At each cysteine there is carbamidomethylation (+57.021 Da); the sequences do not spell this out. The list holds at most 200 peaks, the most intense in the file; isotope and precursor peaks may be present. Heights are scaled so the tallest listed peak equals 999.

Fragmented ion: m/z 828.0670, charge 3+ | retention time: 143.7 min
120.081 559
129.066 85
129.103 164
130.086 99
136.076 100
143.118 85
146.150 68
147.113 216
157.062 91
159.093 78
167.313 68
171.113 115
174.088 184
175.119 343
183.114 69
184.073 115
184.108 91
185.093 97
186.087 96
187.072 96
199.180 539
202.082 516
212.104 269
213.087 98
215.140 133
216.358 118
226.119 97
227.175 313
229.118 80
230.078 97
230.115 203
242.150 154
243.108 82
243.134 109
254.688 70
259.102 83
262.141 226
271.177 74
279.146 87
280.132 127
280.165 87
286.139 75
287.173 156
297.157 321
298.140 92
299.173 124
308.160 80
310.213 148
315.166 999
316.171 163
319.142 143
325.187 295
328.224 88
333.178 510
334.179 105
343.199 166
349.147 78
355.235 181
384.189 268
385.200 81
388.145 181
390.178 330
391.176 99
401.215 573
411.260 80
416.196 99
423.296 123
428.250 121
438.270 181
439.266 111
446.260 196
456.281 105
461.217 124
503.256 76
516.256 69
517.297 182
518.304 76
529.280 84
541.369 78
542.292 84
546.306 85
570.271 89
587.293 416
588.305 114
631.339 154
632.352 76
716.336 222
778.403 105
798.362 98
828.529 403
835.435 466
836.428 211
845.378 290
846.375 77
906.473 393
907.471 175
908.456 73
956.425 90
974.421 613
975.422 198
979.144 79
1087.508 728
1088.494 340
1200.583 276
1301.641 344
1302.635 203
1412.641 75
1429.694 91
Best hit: NSLINSGEFSGLDNQAGFNAIADK [very high]
Modifications: none
Formula: C106H164N30O39
Theoretical neutral mass: 2481.1772 Da
Precursor mass error: +0.8 ppm
Bond coverage: 13 of 23
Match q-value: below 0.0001
Source protein: Leucine--tRNA ligase (leuS, B4EV14)
Observed mass: 2481.179 Da
Residues whose order the peaks leave open: N1-S2, S6-Q15
Fragment ions:
- immonium F, 120.081
- y1-H2O, 129.103
- y1-NH3, 130.086
- y1, 147.113
- a2, 174.088
- b2-H2O, 184.073
- b2, 202.082
- int. NSG, 259.102
- y2, 262.141
- int. GLD, 286.139
- a3, 287.173
- b3-H2O, 297.157
- b3-NH3, 298.140
- int. NAI, 299.173
- b3, 315.166
- b3 M+1, 316.171
- int. GFN, 319.142
- y3, 333.178
- y3 M+1, 334.179
- int. NSGE, 388.145
- int. AGFN, 390.178
- b4, 428.250
- y4, 446.260
- y5, 517.297
- y5 M+1, 518.304
- b5, 542.292
- y6, 631.339
- y7, 778.403
- b8-NH3, 798.362
- y8, 835.435
- y9, 906.473
- y9 M+1, 907.471
- b11-H2O, 1088.494
Probable second peptide in the scan: LLQTLIEEEWPER (2+), giving y1 175.119, b2 227.175, b3 355.235, y3 401.215, b4 456.281, y4 587.293, y5 716.336, y6 845.378, y7 974.421, y8 1087.508, y9 1200.583, y10 1301.641, y11 1429.694

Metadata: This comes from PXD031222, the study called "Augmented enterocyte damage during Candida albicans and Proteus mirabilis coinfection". The study covers Candida albicans and Proteus mirabilis HI4320. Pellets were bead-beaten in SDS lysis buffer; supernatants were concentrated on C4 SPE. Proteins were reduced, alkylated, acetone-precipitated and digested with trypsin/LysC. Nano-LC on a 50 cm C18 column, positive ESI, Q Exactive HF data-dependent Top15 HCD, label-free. Conditions of this sample: strain: HI4320; medium: KBM cell culture medium; treatment: none (unconditioned medium); time: 5 h. The digestion used trypsin. MS used: Q Exactive HF.